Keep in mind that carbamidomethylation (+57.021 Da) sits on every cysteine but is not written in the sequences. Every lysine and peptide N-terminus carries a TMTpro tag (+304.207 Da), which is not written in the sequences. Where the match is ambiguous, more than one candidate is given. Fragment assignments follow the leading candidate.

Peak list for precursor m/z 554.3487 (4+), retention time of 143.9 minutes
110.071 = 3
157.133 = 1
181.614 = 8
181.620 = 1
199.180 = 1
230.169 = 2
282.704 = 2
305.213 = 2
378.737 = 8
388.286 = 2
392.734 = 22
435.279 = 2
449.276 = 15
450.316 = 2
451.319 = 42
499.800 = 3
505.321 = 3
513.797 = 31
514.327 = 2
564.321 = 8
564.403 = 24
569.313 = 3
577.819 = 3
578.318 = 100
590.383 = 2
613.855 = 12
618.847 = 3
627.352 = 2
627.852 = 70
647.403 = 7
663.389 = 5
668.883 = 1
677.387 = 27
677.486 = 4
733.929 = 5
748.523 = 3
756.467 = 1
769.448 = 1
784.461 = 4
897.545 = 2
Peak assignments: [(110.071, "H immonium"), (282.704, "y2++"), (305.213, "tag ion"), (392.734, "b5++"), (449.276, "b6++"), (451.319, "y1"), (513.797, "b7++"), (564.403, "y2"), (569.313, "b8-H2O++"), (578.318, "b8++"), (590.383, "b3"), (618.847, "b9-H2O++"), (627.852, "b9++"), (647.403, "b4"), (677.387, "b10++"), (677.486, "y3"), (733.929, "b11++"), (748.523, "y4"), (756.467, "a5"), (769.448, "b12++"), (784.461, "b5"), (897.545, "b6")]
Candidate: ALTGHLEEVVLALLK
Confidence: 99%
Next best: none
Mods: only the fixed ones
Chemical formula: C90[13C]14H178N20[15N]4O27
Theoretical neutral mass: 2213.3644 Da
Precursor error: +0.6 ppm
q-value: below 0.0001
Protein match: Annexin A1 (ANXA1, P04083)
Protein positions: 99-113

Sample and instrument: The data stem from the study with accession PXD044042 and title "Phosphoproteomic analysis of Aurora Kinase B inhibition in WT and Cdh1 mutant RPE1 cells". The biological material was derived from Homo sapiens. The sample: strain: RPE1; material: cells; tmt mix: wild type and Cdh1 mutant, barasertib and untreated. The digest was prepared with trypsin. Instrument used: Orbitrap Eclipse. Fragmentation used: HCD.